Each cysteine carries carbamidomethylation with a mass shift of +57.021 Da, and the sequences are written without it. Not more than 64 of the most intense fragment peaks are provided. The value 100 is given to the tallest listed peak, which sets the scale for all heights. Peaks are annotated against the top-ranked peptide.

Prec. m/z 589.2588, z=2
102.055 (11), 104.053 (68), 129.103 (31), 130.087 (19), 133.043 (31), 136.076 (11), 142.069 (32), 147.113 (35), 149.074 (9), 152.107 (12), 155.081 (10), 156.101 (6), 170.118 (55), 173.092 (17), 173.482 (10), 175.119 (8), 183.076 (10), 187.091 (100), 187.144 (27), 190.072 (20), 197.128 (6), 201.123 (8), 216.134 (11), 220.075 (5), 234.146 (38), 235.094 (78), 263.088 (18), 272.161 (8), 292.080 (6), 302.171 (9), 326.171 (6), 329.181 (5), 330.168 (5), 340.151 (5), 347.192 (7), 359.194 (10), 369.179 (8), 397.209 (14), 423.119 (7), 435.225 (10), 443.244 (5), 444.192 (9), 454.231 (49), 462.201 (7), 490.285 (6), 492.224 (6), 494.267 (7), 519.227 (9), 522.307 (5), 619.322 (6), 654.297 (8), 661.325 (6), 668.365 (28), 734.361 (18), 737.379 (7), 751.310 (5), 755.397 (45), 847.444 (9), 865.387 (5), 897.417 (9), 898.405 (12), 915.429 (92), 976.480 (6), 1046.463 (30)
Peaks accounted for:
m/z 915.429: y7
m/z 235.094: a2
m/z 104.053: M immonium
m/z 454.231: y4
m/z 755.397: y6
m/z 234.146: y2
m/z 147.113: y1
m/z 133.043: C(cam) immonium
m/z 129.103: y1-H2O
m/z 1046.463: y8
m/z 668.365: y5
m/z 130.087: y1-NH3
m/z 263.088: b2
m/z 397.209: y3
m/z 898.405: y7-NH3
m/z 136.076: Y immonium
m/z 216.134: y2-H2O
m/z 359.194: internal SK[hydroxyisobutyryl]G
m/z 435.225: internal K[hydroxyisobutyryl]GY
m/z 444.192: internal CSK[hydroxyisobutyryl]-H2O
m/z 302.171: internal SK[hydroxyisobutyryl]
m/z 897.417: y7-H2O
m/z 519.227: internal CSK[hydroxyisobutyryl]G
m/z 272.161: internal K[hydroxyisobutyryl]G
m/z 423.119: b3
m/z 462.201: internal CSK[hydroxyisobutyryl]
m/z 737.379: y6-H2O
m/z 292.080: internal MC
m/z 326.171: y5-NH3(2+)
Possible identities:
* MMCSK[hydroxyisobutyryl]GYSK [90%]
Precursor mass error: +4.5 ppm; Bonds covered: 8 of 8; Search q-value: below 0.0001; Taxon: Mus musculus; Precursor neutral mass: 1176.503 Da; Residues whose order the peaks leave open: none

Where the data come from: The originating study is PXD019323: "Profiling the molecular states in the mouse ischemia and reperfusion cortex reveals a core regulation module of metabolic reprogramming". Material from Mus musculus was analysed. Protein cleavage by trypsin. Acquisition details: instrument Q Exactive Plus, fragmentation HCD.